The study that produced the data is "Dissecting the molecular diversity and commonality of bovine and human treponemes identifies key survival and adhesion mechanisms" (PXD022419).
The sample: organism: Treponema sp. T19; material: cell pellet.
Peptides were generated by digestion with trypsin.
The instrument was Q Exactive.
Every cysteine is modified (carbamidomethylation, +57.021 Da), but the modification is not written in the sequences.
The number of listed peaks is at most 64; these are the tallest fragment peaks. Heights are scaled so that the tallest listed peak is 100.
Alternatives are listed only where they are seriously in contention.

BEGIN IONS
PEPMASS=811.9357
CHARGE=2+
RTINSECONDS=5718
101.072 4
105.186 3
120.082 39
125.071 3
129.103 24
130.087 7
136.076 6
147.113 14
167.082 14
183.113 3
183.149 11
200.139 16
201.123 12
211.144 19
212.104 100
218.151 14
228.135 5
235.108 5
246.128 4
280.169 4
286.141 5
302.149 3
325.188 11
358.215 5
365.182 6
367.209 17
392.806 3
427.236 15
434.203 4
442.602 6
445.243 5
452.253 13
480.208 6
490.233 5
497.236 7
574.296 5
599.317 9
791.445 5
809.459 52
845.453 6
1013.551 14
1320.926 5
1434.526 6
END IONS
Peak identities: 147.113 (y1 +K), 218.151 (y2 +A), 452.253 (y4 +SF), 599.317 (y5 +F), 809.459 (y7 +PL), 1013.551 (y9 +GF), 212.104 (b2 +PN), 325.188 (b3 +L), 497.236 (b5 +GD), 129.103 (y1-H2O), 130.087 (y1-NH3), 200.139 (y2-H2O), 201.123 (y2-NH3), 791.445 (y7-H2O), 365.182 (b4-NH3), 480.208 (b5-NH3), 183.149 (int PL-CO), 211.144 (int PL), 228.135 (int NL), 235.108 (int FS), 286.141 (int LGD), 302.149 (int GFP), 358.215 (int FPL), 445.243 (int PLFS), 120.082 (Imm-F)
Rank 1: PNLGDLGFPLFSFAK
Confidence in the match: firm, 99%
Mods: none | Elemental formula: C79H115N17O20 | Precursor mass error: +4.0 ppm | Matched intensity: 78% | Bonds covered: 9 of 14 | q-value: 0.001 | From protein: Arginine--tRNA ligase (argS, A0AA87TEW0) | Measured neutral mass: 1621.857 Da | Order not shown by the fragments: P1-N2, G4-D5, G7-F8, P9-L10, S12-F13